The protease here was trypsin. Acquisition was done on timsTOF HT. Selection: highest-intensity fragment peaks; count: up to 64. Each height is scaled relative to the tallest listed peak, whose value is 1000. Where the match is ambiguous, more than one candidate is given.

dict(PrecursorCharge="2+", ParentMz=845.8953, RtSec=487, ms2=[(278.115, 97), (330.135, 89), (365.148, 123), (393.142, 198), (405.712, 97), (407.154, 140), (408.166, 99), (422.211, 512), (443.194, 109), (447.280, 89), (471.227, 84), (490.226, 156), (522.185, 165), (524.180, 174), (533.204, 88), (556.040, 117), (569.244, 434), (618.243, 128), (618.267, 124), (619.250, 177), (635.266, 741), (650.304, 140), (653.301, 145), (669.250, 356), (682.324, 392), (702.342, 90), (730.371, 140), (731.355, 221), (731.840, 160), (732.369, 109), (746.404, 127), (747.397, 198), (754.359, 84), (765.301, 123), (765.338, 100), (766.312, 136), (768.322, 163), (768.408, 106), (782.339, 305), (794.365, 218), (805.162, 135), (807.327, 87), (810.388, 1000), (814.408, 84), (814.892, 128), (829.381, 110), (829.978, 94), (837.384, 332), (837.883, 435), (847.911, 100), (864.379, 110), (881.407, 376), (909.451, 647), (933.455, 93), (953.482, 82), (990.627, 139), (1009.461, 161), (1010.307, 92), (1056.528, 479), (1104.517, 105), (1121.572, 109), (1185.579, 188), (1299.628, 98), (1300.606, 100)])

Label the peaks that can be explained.
| m/z | ion |
|---|---|
| 422.211 | y3 +M[Oxidation]QK |
| 569.244 | y4 +M[Oxidation] |
| 682.324 | y5 +L |
| 810.388 | y6 +Q |
| 909.451 | y7 +V |
| 1056.528 | y8 +F |
| 1185.579 | y9 +E |
| 1299.628 | y10 +N |
| 650.304 | y10^2 |
| 731.840 | y11^2 +Y |
| 635.266 | b5 |
| 782.339 | b6 +F |
| 881.407 | b7 +V |
| 1009.461 | b8 +Q |
| 1121.572 | y9-64 |
| 618.243 | b5-17 |
| 765.301 | b6-17 |
| 864.379 | b7-17 |
| 1104.517 | b9-18 |
| 837.384 | parent-17^2 |
| 278.115 | YN internal |
| 393.142 | DYN internal |
| 408.166 | LM[Oxidation]M[Oxidation] internal |
| 522.185 | DYNE internal |
| 837.883 | parent-17^2 iso1 |

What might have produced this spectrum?
#1 IDYNEFVQLM[Oxidation]M[Oxidation]QK - 0.99

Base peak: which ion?
At m/z 810.388: y6, corresponding to the last 6 residues (QLMMQK), charge 1+.

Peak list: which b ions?
b5, b6, b7 and b8.

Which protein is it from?
Calmodulin (CHGG_07277, Q2GXM7), residues 137 to 149.